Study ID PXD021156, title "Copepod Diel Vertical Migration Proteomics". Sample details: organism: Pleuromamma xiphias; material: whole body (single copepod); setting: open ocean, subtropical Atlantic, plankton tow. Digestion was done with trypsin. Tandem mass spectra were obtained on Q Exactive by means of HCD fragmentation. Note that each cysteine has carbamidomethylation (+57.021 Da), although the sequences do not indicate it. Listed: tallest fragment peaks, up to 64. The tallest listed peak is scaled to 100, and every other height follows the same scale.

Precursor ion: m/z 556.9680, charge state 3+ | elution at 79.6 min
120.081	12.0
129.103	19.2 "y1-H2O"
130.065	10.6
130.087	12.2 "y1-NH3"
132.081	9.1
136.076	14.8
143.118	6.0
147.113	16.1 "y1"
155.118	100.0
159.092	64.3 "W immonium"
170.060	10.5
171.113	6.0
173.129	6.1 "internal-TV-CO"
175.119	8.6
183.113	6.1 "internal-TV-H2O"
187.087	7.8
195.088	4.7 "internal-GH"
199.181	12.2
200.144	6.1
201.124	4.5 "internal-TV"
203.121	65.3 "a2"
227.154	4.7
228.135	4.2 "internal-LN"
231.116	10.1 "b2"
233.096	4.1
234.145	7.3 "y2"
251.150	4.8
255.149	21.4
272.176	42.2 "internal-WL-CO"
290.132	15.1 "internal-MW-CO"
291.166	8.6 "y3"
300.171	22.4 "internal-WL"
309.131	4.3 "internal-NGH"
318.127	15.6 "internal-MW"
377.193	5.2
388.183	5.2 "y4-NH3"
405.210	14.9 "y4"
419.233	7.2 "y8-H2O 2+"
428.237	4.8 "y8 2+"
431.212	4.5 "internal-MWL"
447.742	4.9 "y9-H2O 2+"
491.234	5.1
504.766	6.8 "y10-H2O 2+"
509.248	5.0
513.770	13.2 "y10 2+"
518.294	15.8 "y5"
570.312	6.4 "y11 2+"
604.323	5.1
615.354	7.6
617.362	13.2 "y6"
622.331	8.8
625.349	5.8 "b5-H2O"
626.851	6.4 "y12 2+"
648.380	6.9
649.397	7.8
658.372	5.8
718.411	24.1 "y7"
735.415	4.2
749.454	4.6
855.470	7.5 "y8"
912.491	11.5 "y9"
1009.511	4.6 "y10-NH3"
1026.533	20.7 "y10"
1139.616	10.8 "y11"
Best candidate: VMWLLNGHTVINGSK
Est. probability: 99%
Mods: none
Elemental formula: C75H121N21O20S
Mass error: +0.3 ppm
Share of listed intensity explained: 63%
Cleavages seen: 13 of 14
Neutral mass: 1667.882 Da